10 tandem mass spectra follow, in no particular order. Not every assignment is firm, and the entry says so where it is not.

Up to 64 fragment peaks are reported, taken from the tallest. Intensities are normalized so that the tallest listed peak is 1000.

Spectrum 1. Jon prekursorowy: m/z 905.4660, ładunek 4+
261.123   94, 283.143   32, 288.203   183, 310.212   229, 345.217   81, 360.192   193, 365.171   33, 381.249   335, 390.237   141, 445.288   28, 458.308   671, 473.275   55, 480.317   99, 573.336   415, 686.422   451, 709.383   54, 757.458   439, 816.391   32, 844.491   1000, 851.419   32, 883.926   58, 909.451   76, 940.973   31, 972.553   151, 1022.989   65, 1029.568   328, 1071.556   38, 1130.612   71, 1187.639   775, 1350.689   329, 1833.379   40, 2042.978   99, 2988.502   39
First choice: LLYPVIAVNDAETKHDFDNIYGTGQSALDGIIR
Estimated confidence: 0.90
Fragment annotation:
  261.12 int YP
  288.20 y2
  310.21 int PVI
  360.19 int YPV
  381.25 int PVIA
  390.24 b3
  458.31 y4
  473.28 int LYPV
  480.32 int PVIAV
  573.34 y5
  686.42 y6
  757.46 y7
  844.49 y8
  972.55 y9
  1029.57 y10
  1130.61 y11
  1187.64 y12
  1350.69 y13

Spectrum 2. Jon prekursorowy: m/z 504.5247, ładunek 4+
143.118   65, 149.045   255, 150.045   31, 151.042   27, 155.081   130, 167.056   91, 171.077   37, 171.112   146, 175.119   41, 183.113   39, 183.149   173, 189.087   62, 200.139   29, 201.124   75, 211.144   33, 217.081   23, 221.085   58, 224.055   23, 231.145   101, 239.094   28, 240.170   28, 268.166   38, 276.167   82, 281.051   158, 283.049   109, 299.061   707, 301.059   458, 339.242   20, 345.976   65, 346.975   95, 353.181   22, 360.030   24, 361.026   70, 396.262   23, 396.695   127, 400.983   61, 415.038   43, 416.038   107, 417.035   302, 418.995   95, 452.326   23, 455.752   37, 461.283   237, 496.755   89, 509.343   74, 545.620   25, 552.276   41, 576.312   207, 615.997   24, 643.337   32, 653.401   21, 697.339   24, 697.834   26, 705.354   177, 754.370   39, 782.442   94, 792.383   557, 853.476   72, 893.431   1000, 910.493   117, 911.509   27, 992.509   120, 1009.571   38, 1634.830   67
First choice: IGPIKLGSEQVTSEDGKTR
Estimated confidence: 0.99
Fragment annotation:
  143.12 a2
  155.08 int GP
  171.08 int TS-H2O
  171.11 b2
  175.12 y1
  183.11 int VT-H2O
  183.15 int PI-CO
  189.09 int TS
  201.12 int VT
  211.14 int PI
  217.08 int SE
  231.15 y4++
  240.17 a3
  268.17 b3
  276.17 y2
  339.24 int PIK
  353.18 y6++
  396.26 int GPIK
  396.70 y7++
  452.33 int PIKL
  461.28 y4
  496.76 y9++
  509.34 b5
  545.62 y15+++
  552.28 y10-NH3++
  576.31 y5
  697.34 y13++
  705.35 y6
  792.38 y7
  893.43 y8
  992.51 y9
  1634.83 y15

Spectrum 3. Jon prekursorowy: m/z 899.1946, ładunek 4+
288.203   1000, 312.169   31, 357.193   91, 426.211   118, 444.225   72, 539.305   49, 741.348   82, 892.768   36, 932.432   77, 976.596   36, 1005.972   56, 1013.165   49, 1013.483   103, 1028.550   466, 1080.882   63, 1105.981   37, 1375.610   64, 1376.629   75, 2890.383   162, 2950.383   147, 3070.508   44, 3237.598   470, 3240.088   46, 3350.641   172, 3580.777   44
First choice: GWLSLFSESENAGNRWEFLARDPPGNIFDIR
Estimated confidence: 0.60
Fragment annotation:
  288.20 y2
  357.19 b3
  426.21 b4-H2O
  444.23 b4
  539.31 b5-H2O
  1013.17 y26+++
  1028.55 y9
  2890.38 y25
  3237.60 y28
  3350.64 y29

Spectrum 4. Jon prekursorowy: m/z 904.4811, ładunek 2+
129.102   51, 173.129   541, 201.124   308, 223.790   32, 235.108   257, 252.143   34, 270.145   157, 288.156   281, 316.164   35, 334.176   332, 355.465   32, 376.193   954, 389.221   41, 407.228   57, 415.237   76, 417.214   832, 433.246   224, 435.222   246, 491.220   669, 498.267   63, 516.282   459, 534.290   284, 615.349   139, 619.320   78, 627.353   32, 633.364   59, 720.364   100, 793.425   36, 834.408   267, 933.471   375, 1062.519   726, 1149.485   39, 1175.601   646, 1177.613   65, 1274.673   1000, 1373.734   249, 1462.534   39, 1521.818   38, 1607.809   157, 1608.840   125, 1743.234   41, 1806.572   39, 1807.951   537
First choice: TVSFVVIEVNTKDGGRS
Estimated confidence: 0.99
Fragment annotation:
  173.13 a2
  201.12 b2
  235.11 int SF
  270.15 b3-H2O
  288.16 b3
  316.16 int VSF-H2O
  334.18 int VSF
  376.19 y4
  407.23 a4
  417.21 b4-H2O
  433.25 int VSFV
  435.22 b4
  491.22 y5
  516.28 b5-H2O
  534.29 b5
  615.35 b6-H2O
  619.32 y6
  633.36 b6
  720.36 y7
  834.41 y8
  933.47 y9
  1062.52 y10
  1175.60 y11
  1274.67 y12
  1373.73 y13
  1807.95 precursor

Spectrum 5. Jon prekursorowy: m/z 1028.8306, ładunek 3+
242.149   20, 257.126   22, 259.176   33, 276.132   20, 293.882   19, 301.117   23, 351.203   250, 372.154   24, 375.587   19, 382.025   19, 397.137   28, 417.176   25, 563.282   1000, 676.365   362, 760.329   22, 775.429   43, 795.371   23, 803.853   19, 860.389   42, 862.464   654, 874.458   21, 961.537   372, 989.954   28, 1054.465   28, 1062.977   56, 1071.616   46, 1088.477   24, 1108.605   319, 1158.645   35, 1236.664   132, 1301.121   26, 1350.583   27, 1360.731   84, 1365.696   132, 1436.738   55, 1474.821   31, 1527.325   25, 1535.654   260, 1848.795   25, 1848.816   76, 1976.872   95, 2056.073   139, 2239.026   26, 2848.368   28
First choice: IAGQDFYC(cam)KEHADLAEQFVSVLPDGFK
Estimated confidence: 0.99
Fragment annotation:
  242.15 b3
  257.13 int AGQ
  276.13 int QF
  351.20 y3
  417.18 int PDGF
  563.28 y5
  676.37 y6
  775.43 y7
  795.37 b7
  860.39 b15++
  862.46 y8
  961.54 y9
  1108.61 y10
  1236.66 y11
  1301.12 b23-H2O++
  1365.70 y12
  1436.74 y13
  1535.65 b13
  1848.82 b16
  1976.87 b17

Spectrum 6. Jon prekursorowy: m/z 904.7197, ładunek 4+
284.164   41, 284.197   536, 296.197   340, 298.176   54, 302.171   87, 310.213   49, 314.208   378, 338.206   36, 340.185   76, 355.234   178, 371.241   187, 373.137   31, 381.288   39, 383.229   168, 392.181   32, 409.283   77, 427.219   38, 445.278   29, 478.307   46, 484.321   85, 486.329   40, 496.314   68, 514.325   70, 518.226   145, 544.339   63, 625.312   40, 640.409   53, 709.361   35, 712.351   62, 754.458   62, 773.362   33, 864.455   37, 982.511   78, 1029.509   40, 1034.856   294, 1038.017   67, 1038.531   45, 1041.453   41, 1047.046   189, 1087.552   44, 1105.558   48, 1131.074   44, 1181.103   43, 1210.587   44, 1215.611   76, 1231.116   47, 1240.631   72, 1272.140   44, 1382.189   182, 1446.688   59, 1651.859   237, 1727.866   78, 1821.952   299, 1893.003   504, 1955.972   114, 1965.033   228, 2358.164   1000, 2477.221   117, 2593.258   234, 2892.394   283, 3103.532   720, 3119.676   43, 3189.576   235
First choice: VLTLSPIEGLDEQEQAAGLGYLDKMREDVANLK
Estimated confidence: 0.90
Fragment annotation:
  296.20 b3-H2O
  298.18 int LSP
  302.17 int TLS
  314.21 b3
  340.19 int PIE
  373.14 int DEQ
  392.18 int YLD
  409.28 b4-H2O
  427.22 int SPIE
  445.28 y4
  486.33 a5
  496.31 b5-H2O
  514.33 b5
  544.34 y5
  982.51 y18++
  1034.86 y28+++
  1231.12 y22-NH3++
  1382.19 y25++
  1446.69 y26++
  1651.86 y14
  1821.95 y16
  1893.00 y17
  1965.03 b19
  2593.26 y23
  2892.39 y26
  3189.58 y29

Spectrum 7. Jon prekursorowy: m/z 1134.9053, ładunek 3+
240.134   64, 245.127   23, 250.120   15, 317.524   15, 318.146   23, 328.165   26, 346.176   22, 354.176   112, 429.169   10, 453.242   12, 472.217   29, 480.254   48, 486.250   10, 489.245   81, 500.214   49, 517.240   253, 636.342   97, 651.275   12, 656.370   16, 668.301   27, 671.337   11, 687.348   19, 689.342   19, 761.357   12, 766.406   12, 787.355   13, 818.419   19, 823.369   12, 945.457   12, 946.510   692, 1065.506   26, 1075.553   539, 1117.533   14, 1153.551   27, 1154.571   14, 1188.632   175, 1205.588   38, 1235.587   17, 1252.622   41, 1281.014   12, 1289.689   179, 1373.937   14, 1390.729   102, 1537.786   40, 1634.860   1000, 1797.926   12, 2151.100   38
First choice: STFFNAATELAVPAANYPFTTIEPNVGVAYAR
Estimated confidence: 0.90
Fragment annotation:
  240.13 int PAA
  245.13 int PF
  318.15 b3-H2O
  328.17 int PFT-H2O
  346.18 int PFT
  354.18 int PAAN
  480.25 y4
  517.24 int PAANY
  636.34 y6
  651.28 b6-NH3
  668.30 b6
  687.35 y13-NH3++
  823.37 b8-NH3
  946.51 y9
  1065.51 b10-NH3
  1075.55 y10
  1153.55 b11
  1188.63 y11
  1235.59 b12-NH3
  1252.62 b12
  1289.69 y12
  1390.73 y13
  1537.79 y14
  1634.86 y15
  1797.93 y16
  2151.10 y20

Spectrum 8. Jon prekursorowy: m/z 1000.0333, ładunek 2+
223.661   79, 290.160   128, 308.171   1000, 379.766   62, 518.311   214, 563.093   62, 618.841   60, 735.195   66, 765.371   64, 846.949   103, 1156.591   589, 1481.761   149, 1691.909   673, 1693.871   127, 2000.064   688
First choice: AVHPLPIDPTGRVESAPDK
Estimated confidence: 0.60
Fragment annotation:
  290.16 b3-H2O
  308.17 b3
  518.31 b5
  618.84 b12-H2O++
  1156.59 y11
  1481.76 y14
  1691.91 y16

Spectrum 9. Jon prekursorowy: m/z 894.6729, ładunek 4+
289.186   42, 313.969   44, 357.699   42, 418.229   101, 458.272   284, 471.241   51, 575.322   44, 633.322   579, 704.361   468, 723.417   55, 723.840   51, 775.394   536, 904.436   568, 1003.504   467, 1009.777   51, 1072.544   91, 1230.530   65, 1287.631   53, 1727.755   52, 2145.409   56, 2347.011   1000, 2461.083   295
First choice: LRTSPPAFSDFDDFMKTDC(cam)DIIVEAASQEAAK
Estimated confidence: 0.90
Fragment annotation:
  289.19 y3
  418.23 y4
  458.27 b4
  633.32 y6
  704.36 y7
  723.42 b7
  775.39 y8
  904.44 y9
  1003.50 y10
  1072.54 b10
  1230.53 b21++
  1727.76 b15
  2347.01 b20

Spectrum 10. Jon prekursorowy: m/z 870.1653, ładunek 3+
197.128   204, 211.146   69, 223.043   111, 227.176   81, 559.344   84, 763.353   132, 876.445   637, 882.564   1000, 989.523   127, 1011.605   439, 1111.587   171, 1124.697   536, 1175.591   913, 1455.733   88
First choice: RAM(ox)LGSMLIADPVLLEPILGIEIK
Estimated confidence: 0.45
Not ruled out: RAMLGSM(ox)LIADPVLLEPILGIEIK 0.45
Fragment annotation for the leading candidate:
  197.13 int PV
  211.15 int PI
  227.18 int LI
  559.34 y5
  763.35 b7
  876.45 b8
  882.56 y8
  989.52 b9
  1011.61 y9
  1111.59 b11-CH4SO
  1124.70 y10
  1175.59 b11

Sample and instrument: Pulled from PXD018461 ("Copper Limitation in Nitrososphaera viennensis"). The sample was obtained from Nitrososphaera viennensis EN76. Biomass filtered, bead-beating lysis, TRIzol protein extraction, methanol/acetone wash, in-solution Lys-C/trypsin digestion, desalting; 0.5 µg peptides on EASY-Spray C18, label-free DDA HCD on Q Exactive Plus. The proteins were cleaved with trypsin. Instrument of acquisition: Q Exactive Plus. Fragments with a clear isotope pattern were recalculated as singly charged ions.